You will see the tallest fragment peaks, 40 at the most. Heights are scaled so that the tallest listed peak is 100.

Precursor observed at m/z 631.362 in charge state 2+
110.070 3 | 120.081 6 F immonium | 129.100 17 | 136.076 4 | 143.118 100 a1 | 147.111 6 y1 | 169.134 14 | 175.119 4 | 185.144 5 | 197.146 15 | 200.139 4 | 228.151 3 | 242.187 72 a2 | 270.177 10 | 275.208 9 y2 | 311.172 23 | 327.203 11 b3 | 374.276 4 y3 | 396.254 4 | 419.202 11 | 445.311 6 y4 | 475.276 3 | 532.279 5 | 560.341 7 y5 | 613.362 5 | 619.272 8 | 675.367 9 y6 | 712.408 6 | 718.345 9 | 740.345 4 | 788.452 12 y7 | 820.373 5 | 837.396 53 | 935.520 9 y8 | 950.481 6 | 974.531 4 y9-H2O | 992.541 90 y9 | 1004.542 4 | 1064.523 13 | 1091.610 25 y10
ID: (cam)-LVGFIDDAVKK
Assignment confidence: fairly confident, 85%
Other possibilities: another sequence or form (doubtful, 15%)
Theoretical neutral mass: 1260.7078 Da; Matched intensity: 61%; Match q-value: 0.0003; Measured neutral mass: 1260.709 Da

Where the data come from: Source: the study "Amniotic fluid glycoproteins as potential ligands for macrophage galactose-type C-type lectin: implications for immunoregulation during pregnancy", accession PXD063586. The biological material was derived from Homo sapiens. The study tests whether human amniotic fluid glycoproteins bind the macrophage galactose-type C-type lectin (MGL, CLEC10A), a possible immunoregulatory route during pregnancy. Amniotic fluid proteins were isolated by MGL pull-down and by the GalNAc-binding lectins WFL and VVL, and identified by LC-MS/MS. MGL-isolated proteins were also separated by gel into fractions. Cleaved with trypsin. Mass spectrometer used: Orbitrap Exploris 480.